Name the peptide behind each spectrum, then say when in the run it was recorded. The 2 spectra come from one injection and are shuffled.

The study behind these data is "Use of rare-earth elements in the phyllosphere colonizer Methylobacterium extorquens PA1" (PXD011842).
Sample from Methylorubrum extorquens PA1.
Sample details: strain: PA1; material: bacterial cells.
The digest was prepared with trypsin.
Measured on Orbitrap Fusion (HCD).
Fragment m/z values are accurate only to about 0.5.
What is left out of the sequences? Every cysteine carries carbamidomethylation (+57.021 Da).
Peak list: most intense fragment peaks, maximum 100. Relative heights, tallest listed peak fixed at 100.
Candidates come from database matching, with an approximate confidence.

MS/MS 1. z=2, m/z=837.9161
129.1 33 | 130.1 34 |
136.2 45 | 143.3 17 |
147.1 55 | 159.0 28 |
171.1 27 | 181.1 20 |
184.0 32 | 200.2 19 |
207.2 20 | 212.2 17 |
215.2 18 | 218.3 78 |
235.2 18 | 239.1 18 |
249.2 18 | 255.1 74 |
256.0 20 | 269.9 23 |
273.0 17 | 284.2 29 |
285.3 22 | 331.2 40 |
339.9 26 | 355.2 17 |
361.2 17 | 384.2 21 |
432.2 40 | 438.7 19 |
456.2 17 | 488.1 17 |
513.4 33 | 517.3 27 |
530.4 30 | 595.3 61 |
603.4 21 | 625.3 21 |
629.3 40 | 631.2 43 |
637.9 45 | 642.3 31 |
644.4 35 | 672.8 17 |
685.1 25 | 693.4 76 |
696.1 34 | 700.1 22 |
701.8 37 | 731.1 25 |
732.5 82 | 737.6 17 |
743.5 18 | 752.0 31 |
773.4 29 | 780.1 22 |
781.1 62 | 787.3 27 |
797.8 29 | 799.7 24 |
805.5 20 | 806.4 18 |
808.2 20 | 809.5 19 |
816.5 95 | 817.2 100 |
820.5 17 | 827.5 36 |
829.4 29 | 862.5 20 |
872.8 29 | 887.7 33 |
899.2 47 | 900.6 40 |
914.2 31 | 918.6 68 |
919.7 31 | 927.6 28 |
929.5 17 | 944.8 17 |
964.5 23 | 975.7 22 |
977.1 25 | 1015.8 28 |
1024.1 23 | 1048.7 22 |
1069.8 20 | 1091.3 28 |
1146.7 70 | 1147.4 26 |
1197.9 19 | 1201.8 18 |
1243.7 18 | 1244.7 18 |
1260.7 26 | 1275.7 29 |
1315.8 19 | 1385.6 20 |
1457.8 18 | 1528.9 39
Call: (carb)-ASAQQDLWHYTIAK, probability 85%
Assignments: 129.1 [y1-18] | 136.2 [Y immonium] | 147.1 [y1] | 159.0 [W immonium] | 184.0 [b2-18] | 200.2 [y2-18] | 218.3 [y2] | 255.1 [b3-18] | 273.0 [b3] | 331.2 [y3] | 384.2 [b4-17] | 432.2 [y4] | 595.3 [y5] | 637.9 [y10^2] | 644.4 [b6] | 701.8 [y11^2] | 732.5 [y6] | 737.6 [y12^2] | 781.1 [y13^2] | 918.6 [y7] | 919.7 [y7+i] | 1146.7 [y9] | 1243.7 [b10] | 1457.8 [b12] | 1528.9 [b13]
tR = 68.2 min

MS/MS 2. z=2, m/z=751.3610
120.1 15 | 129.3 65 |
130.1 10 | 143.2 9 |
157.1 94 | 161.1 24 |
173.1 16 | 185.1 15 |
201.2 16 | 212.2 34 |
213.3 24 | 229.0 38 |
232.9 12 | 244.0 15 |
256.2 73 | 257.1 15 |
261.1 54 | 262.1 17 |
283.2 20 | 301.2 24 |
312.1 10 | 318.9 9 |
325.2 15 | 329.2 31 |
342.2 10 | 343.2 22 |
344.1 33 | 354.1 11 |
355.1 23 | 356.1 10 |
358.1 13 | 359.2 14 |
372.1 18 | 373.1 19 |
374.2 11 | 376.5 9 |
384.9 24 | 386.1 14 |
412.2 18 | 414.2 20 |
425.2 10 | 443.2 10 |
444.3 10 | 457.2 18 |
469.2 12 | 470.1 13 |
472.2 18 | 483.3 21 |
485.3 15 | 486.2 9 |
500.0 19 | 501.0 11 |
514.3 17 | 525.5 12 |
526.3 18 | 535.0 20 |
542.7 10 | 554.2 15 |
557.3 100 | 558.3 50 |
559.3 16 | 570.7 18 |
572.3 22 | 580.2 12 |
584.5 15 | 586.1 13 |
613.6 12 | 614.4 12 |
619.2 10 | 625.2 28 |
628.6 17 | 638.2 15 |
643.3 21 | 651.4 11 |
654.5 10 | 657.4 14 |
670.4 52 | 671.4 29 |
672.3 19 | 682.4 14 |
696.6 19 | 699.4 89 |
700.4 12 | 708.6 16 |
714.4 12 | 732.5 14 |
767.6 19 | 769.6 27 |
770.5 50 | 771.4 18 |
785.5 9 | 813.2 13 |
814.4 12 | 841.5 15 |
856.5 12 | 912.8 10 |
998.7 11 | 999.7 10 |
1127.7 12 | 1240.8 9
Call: (carb)-LVEDQAAAAEAAGTAA, probability 90%
Assignments: 129.3 [a1] | 157.1 [b1] | 161.1 [y2] | 256.2 [b2] | 301.2 [y4-18] | 572.3 [y7-18] | 643.3 [y8-18] | 682.4 [b6-17] | 699.4 [b6] | 700.4 [b6+i] | 714.4 [y9-18] | 770.5 [b7] | 771.4 [b7+i] | 856.5 [y11-18]
tR = 90.3 min